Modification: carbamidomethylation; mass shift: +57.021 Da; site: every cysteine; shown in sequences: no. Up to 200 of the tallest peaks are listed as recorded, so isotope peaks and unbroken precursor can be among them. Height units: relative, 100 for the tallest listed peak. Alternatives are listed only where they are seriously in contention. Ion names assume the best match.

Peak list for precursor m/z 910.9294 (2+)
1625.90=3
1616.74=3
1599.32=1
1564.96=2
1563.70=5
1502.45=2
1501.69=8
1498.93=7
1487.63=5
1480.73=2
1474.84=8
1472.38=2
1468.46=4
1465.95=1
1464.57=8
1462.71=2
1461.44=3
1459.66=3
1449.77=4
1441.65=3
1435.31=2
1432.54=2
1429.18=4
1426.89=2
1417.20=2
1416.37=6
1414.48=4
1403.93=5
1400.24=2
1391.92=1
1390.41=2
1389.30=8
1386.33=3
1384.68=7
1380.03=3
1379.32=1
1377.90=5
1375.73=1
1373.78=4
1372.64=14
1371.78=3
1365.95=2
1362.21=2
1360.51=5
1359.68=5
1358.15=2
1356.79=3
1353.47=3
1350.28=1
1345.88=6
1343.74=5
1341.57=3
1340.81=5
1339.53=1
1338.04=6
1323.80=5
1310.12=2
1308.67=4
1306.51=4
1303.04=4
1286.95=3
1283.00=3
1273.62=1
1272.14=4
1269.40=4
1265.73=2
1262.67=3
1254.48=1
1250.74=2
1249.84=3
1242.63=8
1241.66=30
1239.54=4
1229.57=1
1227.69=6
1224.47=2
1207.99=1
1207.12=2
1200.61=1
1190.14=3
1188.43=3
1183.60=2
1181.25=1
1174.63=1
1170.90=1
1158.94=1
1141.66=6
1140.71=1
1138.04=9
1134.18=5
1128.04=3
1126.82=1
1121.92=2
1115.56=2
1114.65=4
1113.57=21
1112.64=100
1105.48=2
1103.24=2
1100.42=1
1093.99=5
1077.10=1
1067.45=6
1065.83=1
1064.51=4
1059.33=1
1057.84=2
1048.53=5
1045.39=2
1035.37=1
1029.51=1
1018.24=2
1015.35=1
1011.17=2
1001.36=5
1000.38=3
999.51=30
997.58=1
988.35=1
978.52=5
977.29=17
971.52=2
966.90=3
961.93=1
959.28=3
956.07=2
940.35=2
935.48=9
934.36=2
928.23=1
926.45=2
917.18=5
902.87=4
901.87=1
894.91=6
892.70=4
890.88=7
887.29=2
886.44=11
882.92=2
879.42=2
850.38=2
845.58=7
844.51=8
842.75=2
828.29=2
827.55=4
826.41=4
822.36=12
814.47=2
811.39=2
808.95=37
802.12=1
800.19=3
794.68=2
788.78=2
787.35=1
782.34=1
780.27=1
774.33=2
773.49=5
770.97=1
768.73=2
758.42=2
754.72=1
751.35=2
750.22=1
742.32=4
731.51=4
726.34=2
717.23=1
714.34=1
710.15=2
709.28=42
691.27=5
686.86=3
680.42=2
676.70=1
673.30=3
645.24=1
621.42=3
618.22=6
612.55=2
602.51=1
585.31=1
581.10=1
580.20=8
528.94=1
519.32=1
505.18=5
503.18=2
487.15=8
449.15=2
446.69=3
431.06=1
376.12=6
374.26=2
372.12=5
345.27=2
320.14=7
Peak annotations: 320.14 is y2 | 580.20 is y4 | 709.28 is y5 | 822.36 is y6 | 935.48 is y7 | 1048.53 is y8 | 1563.70 is y13 | 886.44 is b8 | 999.51 is b9 | 1112.64 is b10 | 1241.66 is b11 | 1372.64 is b12 | 1501.69 is b13 | 1616.74 is b14 | 808.95 is b14++ | 691.27 is y5-H2O | 372.12 is b3-NH3 | 581.10 is y4 13C | 710.15 is y5 13C | 887.29 is b8 13C | 1000.38 is b9 13C | 1113.57 is b10 13C | 1242.63 is b11 13C | 1373.78 is b12 13C
Proposed peptide: TRMGPTELLIEMEDW
Conf.: 0.99
Mods: none
Bonds covered: 9 of 14
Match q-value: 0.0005
Species: Homo sapiens
Observed mass: 1819.844 Da

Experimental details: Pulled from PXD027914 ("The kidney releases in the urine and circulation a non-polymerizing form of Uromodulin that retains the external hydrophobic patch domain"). In terms of species, the sample is from Homo sapiens. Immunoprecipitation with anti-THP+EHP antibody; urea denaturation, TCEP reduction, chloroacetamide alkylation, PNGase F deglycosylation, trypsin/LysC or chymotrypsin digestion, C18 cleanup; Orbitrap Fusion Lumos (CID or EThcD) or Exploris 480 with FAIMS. Sample conditions: method: Orbitrap Fusion Lumos, chymotrypsin digest, CID. The proteins were cleaved with chymotrypsin. Fragmentation mode: CID. Low-resolution MS/MS; allow 0.5 m/z on fragment masses.